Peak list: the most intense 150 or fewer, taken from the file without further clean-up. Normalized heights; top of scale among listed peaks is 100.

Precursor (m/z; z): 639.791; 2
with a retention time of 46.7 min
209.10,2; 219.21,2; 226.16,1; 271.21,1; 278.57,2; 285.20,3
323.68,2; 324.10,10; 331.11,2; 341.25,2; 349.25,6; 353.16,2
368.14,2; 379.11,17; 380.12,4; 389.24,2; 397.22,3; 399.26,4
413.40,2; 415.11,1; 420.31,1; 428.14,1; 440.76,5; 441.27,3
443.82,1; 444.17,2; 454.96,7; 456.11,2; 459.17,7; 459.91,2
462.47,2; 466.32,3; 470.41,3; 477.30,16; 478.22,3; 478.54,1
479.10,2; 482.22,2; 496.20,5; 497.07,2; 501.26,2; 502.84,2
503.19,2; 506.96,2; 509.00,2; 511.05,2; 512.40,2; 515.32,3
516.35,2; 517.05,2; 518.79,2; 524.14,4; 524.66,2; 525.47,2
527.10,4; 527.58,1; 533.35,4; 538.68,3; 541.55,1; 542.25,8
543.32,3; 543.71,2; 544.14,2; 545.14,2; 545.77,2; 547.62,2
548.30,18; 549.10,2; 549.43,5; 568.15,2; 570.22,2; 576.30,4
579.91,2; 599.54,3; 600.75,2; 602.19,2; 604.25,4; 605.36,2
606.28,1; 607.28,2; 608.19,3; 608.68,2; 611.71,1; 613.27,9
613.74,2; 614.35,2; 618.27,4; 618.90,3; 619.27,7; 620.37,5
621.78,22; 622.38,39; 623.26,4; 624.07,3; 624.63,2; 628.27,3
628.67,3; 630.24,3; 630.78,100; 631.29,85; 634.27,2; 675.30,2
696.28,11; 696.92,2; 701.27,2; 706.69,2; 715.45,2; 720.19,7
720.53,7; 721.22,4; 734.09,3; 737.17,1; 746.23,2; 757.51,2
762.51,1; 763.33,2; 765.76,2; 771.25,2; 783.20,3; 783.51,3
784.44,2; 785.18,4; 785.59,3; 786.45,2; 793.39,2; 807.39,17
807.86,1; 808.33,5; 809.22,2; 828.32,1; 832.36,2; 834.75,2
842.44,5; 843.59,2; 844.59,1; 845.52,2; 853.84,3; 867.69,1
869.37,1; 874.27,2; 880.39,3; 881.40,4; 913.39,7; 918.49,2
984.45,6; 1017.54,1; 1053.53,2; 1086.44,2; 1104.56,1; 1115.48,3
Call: QPDMSTAAGAAMK
Est. probability: 99%
Calculated monoisotopic mass: 1277.5744 Da
Cleavages seen: 7 of 12
Measured neutral mass: 1277.567 Da
Residues whose order the peaks leave open: Q1-P2, S5-T6, G9-A10, A11-K13
Annotated peaks:
324.10 → b3-NH3
341.25 → b3
349.25 → y3
477.30 → y5
478.22 → y5 13C
542.25 → b5-NH3
543.32 → b5-NH3 13C
548.30 → y6
549.10 → y6 13C
619.27 → y7
630.78 → precursor-H2O++
807.39 → y9
842.44 → b9-NH3
843.59 → b9-NH3 13C
913.39 → b10-NH3
984.45 → b11-NH3
1053.53 → y11
1115.48 → b12-NH3

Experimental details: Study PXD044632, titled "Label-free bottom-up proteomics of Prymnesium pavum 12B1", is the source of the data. The sample under study is from Prymnesium parvum. Sample conditions: strain: 12B1; material: lyophilized cell pellet; extract: tryptic peptides (urea/SDS lysate). Digestion protease: trypsin. Spectra were recorded on Orbitrap Fusion using CID fragmentation. Fragments were measured at unit resolution, so match them within 0.5 m/z.